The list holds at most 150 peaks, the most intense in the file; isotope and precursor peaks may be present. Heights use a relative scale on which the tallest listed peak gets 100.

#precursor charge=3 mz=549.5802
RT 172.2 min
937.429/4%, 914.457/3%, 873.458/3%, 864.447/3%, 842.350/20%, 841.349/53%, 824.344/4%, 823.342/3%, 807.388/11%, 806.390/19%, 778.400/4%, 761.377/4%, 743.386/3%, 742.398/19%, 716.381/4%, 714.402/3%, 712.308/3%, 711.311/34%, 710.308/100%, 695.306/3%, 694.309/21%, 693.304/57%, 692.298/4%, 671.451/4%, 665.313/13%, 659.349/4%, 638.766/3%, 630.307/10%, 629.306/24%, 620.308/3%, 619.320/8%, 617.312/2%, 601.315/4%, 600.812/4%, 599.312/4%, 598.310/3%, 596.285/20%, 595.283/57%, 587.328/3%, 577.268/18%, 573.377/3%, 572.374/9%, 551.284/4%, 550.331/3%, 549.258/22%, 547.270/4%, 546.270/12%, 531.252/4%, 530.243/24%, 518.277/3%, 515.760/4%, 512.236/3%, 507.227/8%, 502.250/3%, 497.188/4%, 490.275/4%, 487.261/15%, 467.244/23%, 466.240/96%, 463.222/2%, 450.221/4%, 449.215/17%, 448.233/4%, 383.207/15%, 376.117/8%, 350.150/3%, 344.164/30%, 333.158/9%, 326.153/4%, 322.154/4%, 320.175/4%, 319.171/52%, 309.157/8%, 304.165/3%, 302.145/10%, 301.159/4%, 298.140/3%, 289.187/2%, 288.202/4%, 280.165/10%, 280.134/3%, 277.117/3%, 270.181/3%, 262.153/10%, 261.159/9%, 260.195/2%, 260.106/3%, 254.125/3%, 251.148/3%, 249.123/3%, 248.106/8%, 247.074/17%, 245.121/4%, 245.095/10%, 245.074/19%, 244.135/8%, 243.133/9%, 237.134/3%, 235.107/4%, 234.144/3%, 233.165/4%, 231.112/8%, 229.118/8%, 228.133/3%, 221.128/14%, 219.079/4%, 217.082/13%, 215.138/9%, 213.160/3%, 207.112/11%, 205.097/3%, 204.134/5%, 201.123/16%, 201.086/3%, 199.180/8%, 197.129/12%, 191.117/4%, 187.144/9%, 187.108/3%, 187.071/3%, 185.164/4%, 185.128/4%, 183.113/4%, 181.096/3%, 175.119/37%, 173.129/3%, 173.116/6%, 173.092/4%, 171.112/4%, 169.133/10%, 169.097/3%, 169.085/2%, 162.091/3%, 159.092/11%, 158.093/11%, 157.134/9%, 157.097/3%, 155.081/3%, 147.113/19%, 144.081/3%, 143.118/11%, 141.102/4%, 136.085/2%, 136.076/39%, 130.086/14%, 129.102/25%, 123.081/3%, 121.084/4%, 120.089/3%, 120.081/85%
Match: M[Oxidation]PVWYIMDEFGSR
Certainty: confident, 99%
Molecular formula: C75H107N17O21S2 | Mass error: -4.9 ppm | Intensity explained: 69% | Cleavages seen: 11 of 12
Peaks accounted for:
120.081  imm F
121.084  imm F iso1
136.076  imm Y
158.093  y1-NH3
159.092  imm W
169.133  int PV-CO
175.119  y1
181.096  b2-CH4SO
197.129  int PV
205.097  int FG
217.082  int DE-CO
219.079  int MD-CO
245.074  int DE
245.095  b2
245.121  y2-NH3
247.074  int MD
249.123  int EF-CO
262.153  y2
277.117  int EF
280.165  b3-CH4SO
301.159  y3-H2O
302.145  y3-NH3
319.171  y3
320.175  y3 iso1
322.154  int WY-CO
326.153  b3-H2O
344.164  b3
350.150  int WY
376.117  int MDE
383.207  int PVW
448.233  y4-H2O
449.215  y4-NH3
450.221  y4-NH3 iso1
466.240  y4
467.244  y4 iso1
502.250  a4
512.236  b4-H2O
530.243  b4
546.270  int PVWY
547.270  int PVWY iso1
577.268  y5-H2O
595.283  y5
596.285  y5 iso1
629.306  b5-CH4SO
630.307  b5-CH4SO iso1
659.349  int PVWYI
665.313  a5
692.298  y6-H2O
693.304  b5
694.309  b5 iso1
710.308  y6
711.311  y6 iso1
778.400  a6
806.390  b6
807.388  b6 iso1
823.342  y7-H2O
841.349  y7
842.350  y7 iso1
937.429  b7

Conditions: The sample under study is from Homo sapiens. Conditions of this sample: run type: fraction series; strain: HEK293; material: cells; dose: 250 µg peptide; fraction: 03. enzyme=trypsin. Fragmentation technique: HCD.